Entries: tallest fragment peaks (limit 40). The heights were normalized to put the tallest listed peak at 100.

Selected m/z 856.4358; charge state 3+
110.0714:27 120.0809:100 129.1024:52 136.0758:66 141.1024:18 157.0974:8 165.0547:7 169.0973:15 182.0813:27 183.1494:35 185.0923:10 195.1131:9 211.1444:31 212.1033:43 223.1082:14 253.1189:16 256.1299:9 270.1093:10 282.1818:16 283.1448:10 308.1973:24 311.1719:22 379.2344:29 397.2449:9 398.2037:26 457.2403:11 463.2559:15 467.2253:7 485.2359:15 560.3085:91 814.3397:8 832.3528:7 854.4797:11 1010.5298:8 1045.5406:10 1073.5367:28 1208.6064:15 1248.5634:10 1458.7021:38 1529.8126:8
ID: APSPGDKPIFVPLSNYRDVQYFG (prob. 90%)
Modifications: none
Chemical formula: C120H175N29O34
Calculated monoisotopic mass: 2566.2856 Da
Precursor mass error: -0.0 ppm
Explained intensity: 35%
Bonds covered: 6 of 22
Source protein: Napsin-A (NAPSA, O96009)
Residues the ladder does not order: A1-P2, P4-F10, P12-L13, S14-Y21, F22-G23
Fragment matches: 120.0809 imm F, 136.0758 imm Y, 141.1024 a2, 169.0973 b2, 223.1082 y2, 256.1299 b3, 270.1093 int(PGD), 397.2449 int(VPLS), 398.2037 int(PGDK), 1010.5298 b10, 1248.5634 y10, 1458.7021 y12

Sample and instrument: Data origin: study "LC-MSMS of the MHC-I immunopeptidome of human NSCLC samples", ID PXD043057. Taxon: Homo sapiens. Proteogenomic study of the MHC class I immunopeptidome of primary non-small cell lung cancer tumors, using sample-specific RNA-seq databases to identify MHC I-associated peptides and classify them as mutated or unmutated tumor antigens. All runs are tumor samples from individual patients, some injected twice, with no treatment or control groups. Experimental condition: material: lung tumor tissue; clinical group: non-small cell lung carcinoma; extract: MHC class I immunoprecipitation (W6/32), eluted peptides. The analysis was done without digesting the sample with a protease. The data come from orbitrap.